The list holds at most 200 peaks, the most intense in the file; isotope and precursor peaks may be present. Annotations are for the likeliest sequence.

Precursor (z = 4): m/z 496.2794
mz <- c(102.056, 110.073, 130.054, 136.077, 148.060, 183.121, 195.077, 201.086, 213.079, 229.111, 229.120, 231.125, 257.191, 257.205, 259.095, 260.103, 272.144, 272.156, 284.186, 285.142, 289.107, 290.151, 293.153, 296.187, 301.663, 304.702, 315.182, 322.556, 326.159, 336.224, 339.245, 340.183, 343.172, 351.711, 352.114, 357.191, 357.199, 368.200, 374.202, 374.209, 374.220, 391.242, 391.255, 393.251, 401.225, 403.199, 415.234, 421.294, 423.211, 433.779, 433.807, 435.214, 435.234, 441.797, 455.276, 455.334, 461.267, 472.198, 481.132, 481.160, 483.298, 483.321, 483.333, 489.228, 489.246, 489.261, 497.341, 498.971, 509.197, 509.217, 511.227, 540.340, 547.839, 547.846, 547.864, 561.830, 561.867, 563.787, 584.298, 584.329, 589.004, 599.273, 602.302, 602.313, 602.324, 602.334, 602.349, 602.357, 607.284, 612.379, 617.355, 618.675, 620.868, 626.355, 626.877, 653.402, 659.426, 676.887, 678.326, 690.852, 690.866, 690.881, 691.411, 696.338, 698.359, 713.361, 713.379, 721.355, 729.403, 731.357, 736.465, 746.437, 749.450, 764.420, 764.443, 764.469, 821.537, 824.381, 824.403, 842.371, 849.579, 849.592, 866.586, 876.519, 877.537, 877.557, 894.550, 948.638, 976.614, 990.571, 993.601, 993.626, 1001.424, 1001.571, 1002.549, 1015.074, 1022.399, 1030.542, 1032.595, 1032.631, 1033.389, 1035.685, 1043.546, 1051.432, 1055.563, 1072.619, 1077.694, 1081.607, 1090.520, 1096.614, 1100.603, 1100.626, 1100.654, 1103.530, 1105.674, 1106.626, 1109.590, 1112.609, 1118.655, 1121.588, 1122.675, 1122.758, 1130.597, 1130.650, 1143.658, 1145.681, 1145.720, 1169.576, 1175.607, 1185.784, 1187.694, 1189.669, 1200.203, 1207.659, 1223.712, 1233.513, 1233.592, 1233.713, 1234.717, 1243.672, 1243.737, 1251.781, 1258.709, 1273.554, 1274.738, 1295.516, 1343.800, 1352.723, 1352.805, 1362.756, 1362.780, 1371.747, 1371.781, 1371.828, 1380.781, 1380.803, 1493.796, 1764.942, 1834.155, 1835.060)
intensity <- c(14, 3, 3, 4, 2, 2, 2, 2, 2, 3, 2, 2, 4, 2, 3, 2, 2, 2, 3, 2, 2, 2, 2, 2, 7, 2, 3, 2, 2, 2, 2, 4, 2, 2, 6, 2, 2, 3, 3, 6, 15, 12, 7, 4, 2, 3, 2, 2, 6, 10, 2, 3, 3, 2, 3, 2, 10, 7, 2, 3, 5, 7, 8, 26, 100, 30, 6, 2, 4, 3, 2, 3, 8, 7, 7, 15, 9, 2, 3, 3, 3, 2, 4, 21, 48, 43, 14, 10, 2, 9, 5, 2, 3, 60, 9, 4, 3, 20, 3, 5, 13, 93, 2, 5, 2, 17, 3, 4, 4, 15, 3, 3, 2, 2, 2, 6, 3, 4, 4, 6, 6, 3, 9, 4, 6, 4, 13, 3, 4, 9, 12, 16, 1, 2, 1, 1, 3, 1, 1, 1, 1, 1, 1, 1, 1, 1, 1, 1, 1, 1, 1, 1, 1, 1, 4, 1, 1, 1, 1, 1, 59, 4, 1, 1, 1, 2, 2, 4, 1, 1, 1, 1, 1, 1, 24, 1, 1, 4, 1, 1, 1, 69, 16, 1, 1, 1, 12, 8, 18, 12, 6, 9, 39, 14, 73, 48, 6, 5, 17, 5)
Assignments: 374.220 -> y_3, 489.246 -> y_4, 602.324 -> y_5, 301.663 -> y_5^2, 731.357 -> y_6, 540.340 -> b_4, 653.402 -> b_5, 391.242 -> b_6^2, 894.550 -> b_7, 993.626 -> b_8, 1122.675 -> b_9, 561.830 -> b_9^2, 626.355 -> b_10^2, 1380.781 -> b_11, 690.881 -> b_11^2, 1493.796 -> b_12, 1764.942 -> b_14, 589.004 -> b_14^3, 130.054 -> y_1-NH3, 201.086 -> y_2-NH3, 357.191 -> y_3-NH3, 472.198 -> y_4-NH3, 584.329 -> y_5-H2O, 293.153 -> y_5-NH3^2, 713.361 -> y_6-H2O, 842.371 -> y_7-H2O, 764.469 -> b_6-NH3, 876.519 -> b_7-H2O, 877.537 -> b_7-NH3, 976.614 -> b_8-NH3, 1105.674 -> b_9-NH3, 1233.713 -> b_10-H2O, 617.355 -> b_10-H2O^2, 1362.756 -> b_11-H2O, 229.120 -> int VE, 259.095 -> int EE, 343.172 -> int DRA, 102.056 -> imm E, 1234.717 -> b_10-H2O M+1
Suggested sequence: LNRRIQLVEEELDRAQ, probability 99%
Mods: none; Monoisotopic mass: 1981.0705 Da; Precursor error: +9.1 ppm; Explained intensity: 42%; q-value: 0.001; Precursor neutral mass: 1981.088 Da; Order not shown by the fragments: L1-R4, A15-Q16

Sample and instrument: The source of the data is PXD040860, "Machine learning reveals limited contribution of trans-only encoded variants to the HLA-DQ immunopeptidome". Organism: Homo sapiens. Recorded for this sample: run type: fraction series; strain: IHW09023; material: HLA-homozygous B lymphoblastoid cells; medium: RPMI with 15% fetal bovine serum and sodium pyruvate; extract: HLA-DQ-bound peptides (SPVL3 antibody affinity eluate); fraction: RP-HPLC fraction 22. Prep note: protease digestion skipped. Source instrument: TripleTOF 5600.